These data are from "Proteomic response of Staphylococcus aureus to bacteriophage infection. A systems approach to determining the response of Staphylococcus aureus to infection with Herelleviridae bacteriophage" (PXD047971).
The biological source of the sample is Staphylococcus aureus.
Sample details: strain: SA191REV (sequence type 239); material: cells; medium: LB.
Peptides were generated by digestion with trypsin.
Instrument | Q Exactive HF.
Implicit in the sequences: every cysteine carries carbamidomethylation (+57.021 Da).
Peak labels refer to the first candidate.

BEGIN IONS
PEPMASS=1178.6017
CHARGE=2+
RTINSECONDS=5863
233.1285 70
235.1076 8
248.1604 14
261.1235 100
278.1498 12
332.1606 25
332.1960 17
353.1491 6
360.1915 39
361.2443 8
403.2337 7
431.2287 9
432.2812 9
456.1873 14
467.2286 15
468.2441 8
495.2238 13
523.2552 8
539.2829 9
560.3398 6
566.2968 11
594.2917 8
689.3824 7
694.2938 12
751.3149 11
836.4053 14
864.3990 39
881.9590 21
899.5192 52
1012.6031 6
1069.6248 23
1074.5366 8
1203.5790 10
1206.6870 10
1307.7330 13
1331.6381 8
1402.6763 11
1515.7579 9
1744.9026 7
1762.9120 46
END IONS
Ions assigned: {"248.1604": "y2 +TK", "361.2443": "y3 +L", "432.2812": "y4 +A", "560.3398": "y5 +Q", "689.3824": "y6 +E", "899.5192": "y8 +PI", "1012.6031": "y9 +L", "1069.6248": "y10 +G", "1206.6870": "y11 +H", "1307.7330": "y12 +T", "1762.9120": "y16", "881.9590": "y16++", "235.1076": "b2 +YA", "332.1606": "b3 +P", "495.2238": "b4 +Y", "594.2917": "b5 +V", "1744.9026": "y16-H2O", "467.2286": "a4", "566.2968": "a5", "360.1915": "int(PYV)", "431.2287": "int(APYV)", "456.1873": "int(PGWD)", "468.2441": "int(PIEQ)", "539.2829": "int(PIEQA)", "694.2938": "int(PGWDTH)"}
Candidates:
  YAPYVPGWDTHGLPIEQALTK | 99%
Mods: none
Elemental formula: C111H162N26O31
Calculated mass: 2355.1899 Da
Explained intensity: 54%
Bond coverage: 14 of 20
Measured neutral mass: 2355.189 Da
Cleavage: one end was not made by the enzyme